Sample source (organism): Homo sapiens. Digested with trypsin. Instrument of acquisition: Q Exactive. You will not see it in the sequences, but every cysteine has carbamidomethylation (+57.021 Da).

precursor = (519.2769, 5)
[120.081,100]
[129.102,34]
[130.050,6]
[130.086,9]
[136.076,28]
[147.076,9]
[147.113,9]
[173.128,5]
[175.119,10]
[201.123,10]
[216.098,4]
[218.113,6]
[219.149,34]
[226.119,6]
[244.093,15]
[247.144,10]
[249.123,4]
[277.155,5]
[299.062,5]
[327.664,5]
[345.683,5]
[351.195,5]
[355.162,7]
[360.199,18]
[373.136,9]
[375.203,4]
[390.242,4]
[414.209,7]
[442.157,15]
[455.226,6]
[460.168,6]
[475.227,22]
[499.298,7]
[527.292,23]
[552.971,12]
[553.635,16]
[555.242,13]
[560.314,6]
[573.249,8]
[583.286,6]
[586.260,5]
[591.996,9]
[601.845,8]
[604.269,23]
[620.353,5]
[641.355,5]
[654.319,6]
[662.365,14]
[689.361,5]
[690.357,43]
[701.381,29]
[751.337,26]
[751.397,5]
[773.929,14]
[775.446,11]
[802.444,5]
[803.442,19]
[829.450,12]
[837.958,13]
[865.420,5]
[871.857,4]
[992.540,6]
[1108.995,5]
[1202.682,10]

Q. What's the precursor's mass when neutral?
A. M = (m/z − 1.00728) × 5 = 2591.348 Da.

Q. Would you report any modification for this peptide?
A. None to report.

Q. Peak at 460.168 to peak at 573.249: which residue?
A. A difference of 113.081 is observed; it matches leucine or isoleucine (L/I), residue mass 113.084.

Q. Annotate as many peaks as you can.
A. 120.081 imm F | 129.102 y_1-H2O | 130.086 y_1-NH3 | 136.076 imm Y | 147.113 y_1 | 173.128 int SL-CO | 201.123 int SL | 216.098 a_2 | 219.149 int VF-CO | 244.093 b_2 | 247.144 int VF | 277.155 int IY | 351.195 y_6^2 | 355.162 int PEQ | 373.136 b_3 | 375.203 int FVQ | 442.157 b_4-H2O | 460.168 b_4 | 555.242 b_5-H2O | 573.249 b_5 | 591.996 y_15^3 | 601.845 y_10^2 | 701.381 y_6 | 773.929 y_13^2 | 829.450 y_14-NH3^2 | 837.958 y_14^2 | 992.540 y_8 | 1202.682 y_10

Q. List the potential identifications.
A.
* NEESLVFVQTDKPIYKPEQTVK (confident, 99%)

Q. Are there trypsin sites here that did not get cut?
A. Missed sites: 0.

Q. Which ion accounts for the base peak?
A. The peak at m/z 120.081 is the ion imm F, which here means the immonium ion of phenylalanine.

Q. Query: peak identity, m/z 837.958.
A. m/z 837.958 is due to y_14^2, that is, the last 14 residues (QTDKPIYKPEQTVK), charge 2+.